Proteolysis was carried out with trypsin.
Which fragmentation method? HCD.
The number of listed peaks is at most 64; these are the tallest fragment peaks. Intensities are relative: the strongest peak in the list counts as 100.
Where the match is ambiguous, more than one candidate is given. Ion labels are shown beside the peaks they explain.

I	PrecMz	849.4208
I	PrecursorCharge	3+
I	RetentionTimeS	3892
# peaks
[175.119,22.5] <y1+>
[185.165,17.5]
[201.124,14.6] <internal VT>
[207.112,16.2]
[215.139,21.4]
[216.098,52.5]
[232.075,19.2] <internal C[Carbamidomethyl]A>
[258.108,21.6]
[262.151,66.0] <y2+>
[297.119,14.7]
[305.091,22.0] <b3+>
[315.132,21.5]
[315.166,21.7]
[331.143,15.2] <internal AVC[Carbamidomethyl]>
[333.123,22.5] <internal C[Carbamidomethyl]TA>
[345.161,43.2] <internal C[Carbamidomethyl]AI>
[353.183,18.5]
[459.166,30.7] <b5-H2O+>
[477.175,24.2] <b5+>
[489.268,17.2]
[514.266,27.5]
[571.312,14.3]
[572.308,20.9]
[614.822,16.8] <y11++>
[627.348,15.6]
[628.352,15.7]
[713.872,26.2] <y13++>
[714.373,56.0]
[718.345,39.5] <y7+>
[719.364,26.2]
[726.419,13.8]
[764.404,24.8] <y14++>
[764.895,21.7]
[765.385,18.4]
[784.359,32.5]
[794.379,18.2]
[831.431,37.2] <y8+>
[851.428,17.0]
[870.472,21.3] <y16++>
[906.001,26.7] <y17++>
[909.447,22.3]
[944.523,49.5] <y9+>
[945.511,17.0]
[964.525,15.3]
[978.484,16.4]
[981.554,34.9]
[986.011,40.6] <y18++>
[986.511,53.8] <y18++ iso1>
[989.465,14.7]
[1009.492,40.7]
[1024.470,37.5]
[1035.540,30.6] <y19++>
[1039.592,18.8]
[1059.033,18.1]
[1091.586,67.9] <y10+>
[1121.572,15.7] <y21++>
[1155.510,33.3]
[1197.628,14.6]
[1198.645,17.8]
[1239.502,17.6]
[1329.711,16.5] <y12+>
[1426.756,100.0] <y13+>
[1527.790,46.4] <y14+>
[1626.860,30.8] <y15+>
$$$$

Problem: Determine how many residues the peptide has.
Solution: The peptide has 24 residues.

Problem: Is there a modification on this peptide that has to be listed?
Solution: Affirmative: carbamidomethylation on C3 and carbamidomethylation on C7.

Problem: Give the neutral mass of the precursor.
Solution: 2545.241 Da, i.e. (m/z − 1.00728) × 3.

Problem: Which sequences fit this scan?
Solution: SGC[Carbamidomethyl]TAVC[Carbamidomethyl]AIVTPTHFIIGNLGDSR
Match confidence: firm, 99%

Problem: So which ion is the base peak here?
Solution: Ion y13+ is the peak at m/z 1426.756: the last 13 residues (PTHFIIGNLGDSR), charge 1+.

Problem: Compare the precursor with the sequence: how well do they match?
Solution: The error is -0.5 ppm, given a calculated m/z of 849.4212.